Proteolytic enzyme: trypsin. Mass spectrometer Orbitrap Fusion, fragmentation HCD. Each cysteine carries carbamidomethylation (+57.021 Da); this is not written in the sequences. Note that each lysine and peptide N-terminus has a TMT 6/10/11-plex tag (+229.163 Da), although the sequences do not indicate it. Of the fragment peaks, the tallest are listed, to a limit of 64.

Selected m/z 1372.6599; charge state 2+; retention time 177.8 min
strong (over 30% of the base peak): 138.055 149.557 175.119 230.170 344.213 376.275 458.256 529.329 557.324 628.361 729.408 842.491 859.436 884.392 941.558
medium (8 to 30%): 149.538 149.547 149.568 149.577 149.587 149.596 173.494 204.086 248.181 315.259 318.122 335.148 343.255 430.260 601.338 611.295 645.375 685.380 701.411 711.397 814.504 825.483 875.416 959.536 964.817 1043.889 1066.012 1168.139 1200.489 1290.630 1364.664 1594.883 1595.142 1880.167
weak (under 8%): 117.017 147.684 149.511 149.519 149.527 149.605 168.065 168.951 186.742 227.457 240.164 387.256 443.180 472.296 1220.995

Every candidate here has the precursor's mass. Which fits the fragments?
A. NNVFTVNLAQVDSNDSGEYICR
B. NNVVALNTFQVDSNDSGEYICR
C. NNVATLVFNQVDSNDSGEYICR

Choose C, NNVATLVFNQVDSNDSGEYICR.

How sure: 0.99
Peak labels: 175.12 = y1, 230.17 = whole tag, 318.12 = y2-NH3, 335.15 = y2, 344.21 = b1, 430.26 = a2, 458.26 = b2, 529.33 = a3, 557.32 = b3, 611.30 = y4, 628.36 = b4, 701.41 = a5, 711.40 = b5-H2O, 729.41 = b5, 842.49 = b6, 884.39 = y7, 941.56 = b7, 1200.49 = y10